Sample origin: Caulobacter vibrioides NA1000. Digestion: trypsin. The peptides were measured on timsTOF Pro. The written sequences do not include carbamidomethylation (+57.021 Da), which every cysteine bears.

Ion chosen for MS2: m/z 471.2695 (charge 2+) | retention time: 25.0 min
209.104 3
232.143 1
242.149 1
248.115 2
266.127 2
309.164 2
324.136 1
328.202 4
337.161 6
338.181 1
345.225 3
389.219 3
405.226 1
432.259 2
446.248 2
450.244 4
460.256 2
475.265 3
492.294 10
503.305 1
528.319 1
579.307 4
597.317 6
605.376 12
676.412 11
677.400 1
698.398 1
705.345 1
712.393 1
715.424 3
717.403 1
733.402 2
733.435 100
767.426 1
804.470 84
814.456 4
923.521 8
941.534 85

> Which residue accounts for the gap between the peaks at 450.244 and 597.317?
Delta = 147.073; match: phenylalanine (F) (residue mass 147.068).

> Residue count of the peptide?
9 residues in total.

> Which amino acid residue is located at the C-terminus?
Arginine, i.e. R.

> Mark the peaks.
232.143: y2 +GR
345.225: y3 +L
492.294: y4 +F
605.376: y5 +I
676.412: y6 +A
733.435: y7 +G
804.470: y8 +A
209.104: b2 +HA
266.127: b3 +G
337.161: b4 +A
450.244: b5 +I
597.317: b6 +F
767.426: b8 +LG
328.202: y3-NH3
475.265: y4-NH3
248.115: b3-H2O
579.307: b6-H2O
941.534: p
242.149: GAI internal
389.219: GAIF internal

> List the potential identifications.
HAGAIFLGR
Conf.: very strong, 99%

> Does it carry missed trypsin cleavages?
Zero missed sites.

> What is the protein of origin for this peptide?
Histidinol dehydrogenase (hisD, Q9A5V1), residues 341 to 349.